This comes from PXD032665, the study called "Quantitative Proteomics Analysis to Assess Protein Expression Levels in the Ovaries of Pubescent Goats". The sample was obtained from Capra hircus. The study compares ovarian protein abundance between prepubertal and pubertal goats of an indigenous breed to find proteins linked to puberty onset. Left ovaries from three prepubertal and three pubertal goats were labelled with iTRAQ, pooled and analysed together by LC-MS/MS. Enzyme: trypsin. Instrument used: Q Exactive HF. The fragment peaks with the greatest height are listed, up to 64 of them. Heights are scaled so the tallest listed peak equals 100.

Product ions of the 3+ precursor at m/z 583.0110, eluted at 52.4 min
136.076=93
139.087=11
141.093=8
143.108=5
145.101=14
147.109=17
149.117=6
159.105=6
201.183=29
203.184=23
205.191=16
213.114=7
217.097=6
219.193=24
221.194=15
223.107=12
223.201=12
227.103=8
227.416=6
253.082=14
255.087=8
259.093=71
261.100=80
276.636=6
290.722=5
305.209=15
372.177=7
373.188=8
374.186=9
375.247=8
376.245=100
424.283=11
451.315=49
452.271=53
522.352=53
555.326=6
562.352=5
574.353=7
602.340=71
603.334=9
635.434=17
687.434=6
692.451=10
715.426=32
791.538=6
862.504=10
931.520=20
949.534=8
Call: [iTRAQ8plex]-APELFSYIAK[iTRAQ8plex]
Assignment confidence: almost certain, 99%
Also possible: n/a
Formula: C69[13C]14H131N17[15N]2O21
Calculated monoisotopic mass: 1746.0177 Da
Precursor error: -3.8 ppm
Bond coverage: 8 of 9
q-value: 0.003
Organism: Capra hircus
Precursor neutral mass: 1746.011 Da
Marked peaks:
136.076=93 [Imm-Y]
139.087=11 [none]
141.093=8 [none]
143.108=5 [none]
145.101=14 [none]
147.109=17 [none]
149.117=6 [none]
159.105=6 [none]
201.183=29 [none]
203.184=23 [none]
205.191=16 [none]
213.114=7 [none]
217.097=6 [none]
219.193=24 [none]
221.194=15 [none]
223.107=12 [none]
223.201=12 [none]
227.103=8 [internal-PE]
227.416=6 [none]
253.082=14 [none]
255.087=8 [none]
259.093=71 [none]
261.100=80 [none]
276.636=6 [none]
290.722=5 [none]
305.209=15 [intact tag]
372.177=7 [none]
373.188=8 [none]
374.186=9 [none]
375.247=8 [none]
376.245=100 [b(1)]
424.283=11 [none]
451.315=49 [y(1)]
452.271=53 [none]
522.352=53 [y(2)]
555.326=6 [none]
562.352=5 [none]
574.353=7 [a(3)]
602.340=71 [b(3)]
603.334=9 [none]
635.434=17 [y(3)]
687.434=6 [a(4)]
692.451=10 [none]
715.426=32 [b(4)]
791.538=6 [none]
862.504=10 [b(5)]
931.520=20 [b(6)-18]
949.534=8 [b(6)]